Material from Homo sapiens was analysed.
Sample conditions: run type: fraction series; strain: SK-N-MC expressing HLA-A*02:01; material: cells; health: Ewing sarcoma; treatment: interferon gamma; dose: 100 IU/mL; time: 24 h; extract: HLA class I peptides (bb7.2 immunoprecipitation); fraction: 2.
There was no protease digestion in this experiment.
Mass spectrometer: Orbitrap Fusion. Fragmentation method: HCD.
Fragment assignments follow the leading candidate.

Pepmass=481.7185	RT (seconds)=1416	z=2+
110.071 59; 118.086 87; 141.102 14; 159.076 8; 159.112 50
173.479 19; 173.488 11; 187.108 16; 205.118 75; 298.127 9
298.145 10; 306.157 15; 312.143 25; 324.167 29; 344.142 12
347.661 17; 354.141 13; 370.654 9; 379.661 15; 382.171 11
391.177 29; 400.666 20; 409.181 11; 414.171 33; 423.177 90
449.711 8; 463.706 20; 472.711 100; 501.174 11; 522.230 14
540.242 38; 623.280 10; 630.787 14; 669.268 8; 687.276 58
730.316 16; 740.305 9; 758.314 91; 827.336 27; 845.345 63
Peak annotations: y1 +V = 118.086; y2 +S = 205.118; b2 +SV = 187.108; b3 +H = 324.167; b5 +TD = 540.242; b6 +M[Oxidation] = 687.276; b6++ = 344.142; b7 +A = 758.314; b7++ = 379.661; b8 +S = 845.345; b8++ = 423.177; b3-H2O = 306.157; b5-H2O = 522.230; b6-CH4SO = 623.280; b6-H2O = 669.268; b7-H2O = 740.305; b7-H2O++ = 370.654; b8-H2O = 827.336; b8-H2O++ = 414.171; a2 = 159.112; a7 = 730.316; prec-H2O++ = 472.711; internal-AS = 159.076; internal-HTD = 354.141; internal-HTDM[Oxidation] = 501.174; Imm-H = 110.071
Leading candidate: SVHTDM[Oxidation]ASV, probability 99%
Modified residues: oxidation on M6
Cleavages seen: 6 of 8
Taxon: Homo sapiens
Order not shown by the fragments: S1-V2, T4-D5